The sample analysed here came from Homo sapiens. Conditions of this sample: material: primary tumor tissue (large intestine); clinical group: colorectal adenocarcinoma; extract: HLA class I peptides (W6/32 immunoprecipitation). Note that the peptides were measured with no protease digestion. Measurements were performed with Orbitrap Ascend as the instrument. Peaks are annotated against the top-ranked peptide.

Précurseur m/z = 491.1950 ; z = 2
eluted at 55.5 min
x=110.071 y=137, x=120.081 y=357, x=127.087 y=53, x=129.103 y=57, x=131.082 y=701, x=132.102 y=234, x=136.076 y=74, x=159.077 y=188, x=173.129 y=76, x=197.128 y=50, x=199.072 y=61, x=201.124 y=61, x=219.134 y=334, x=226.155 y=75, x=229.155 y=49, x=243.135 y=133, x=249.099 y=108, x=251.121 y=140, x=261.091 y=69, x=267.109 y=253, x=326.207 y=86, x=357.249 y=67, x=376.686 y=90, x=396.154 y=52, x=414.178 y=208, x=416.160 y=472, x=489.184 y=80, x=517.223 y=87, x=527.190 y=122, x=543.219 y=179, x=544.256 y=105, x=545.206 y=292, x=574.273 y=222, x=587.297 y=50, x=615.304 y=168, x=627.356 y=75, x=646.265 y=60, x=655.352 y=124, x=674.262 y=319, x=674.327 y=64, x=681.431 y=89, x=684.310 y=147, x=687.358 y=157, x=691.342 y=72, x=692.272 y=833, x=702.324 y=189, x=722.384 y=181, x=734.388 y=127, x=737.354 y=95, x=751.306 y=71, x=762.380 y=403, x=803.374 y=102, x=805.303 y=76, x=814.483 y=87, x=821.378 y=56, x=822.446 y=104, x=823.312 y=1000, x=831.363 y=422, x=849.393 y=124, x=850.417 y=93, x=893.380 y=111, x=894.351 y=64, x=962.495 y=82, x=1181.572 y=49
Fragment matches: 416.160 (y3+ +HEM); 545.206 (y4+ +E); 692.272 (y5+ +F); 823.312 (y6+ +M); 894.351 (y7+ +A); 159.077 (b2+ +SA); 261.091 (y2-H2O+); 527.190 (y4-H2O+); 674.262 (y5-H2O+); 805.303 (y6-H2O+); 131.082 (a2+); 249.099 (EH-H2O internal); 267.109 (EH internal); 396.154 (EHE internal); 414.178 (FEH internal); 543.219 (FEHE internal); 110.071 (imm(H)); 120.081 (imm(F))
Best hit: SAMFEHEM - high
Elemental formula: C41H60N10O14S2
Share of listed intensity explained: 50%
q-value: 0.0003
Protein match: Speckle-type POZ protein (SPOP, O43791)
Location: 226-233
Taxon: Homo sapiens
Residues the ladder does not order: H6-M8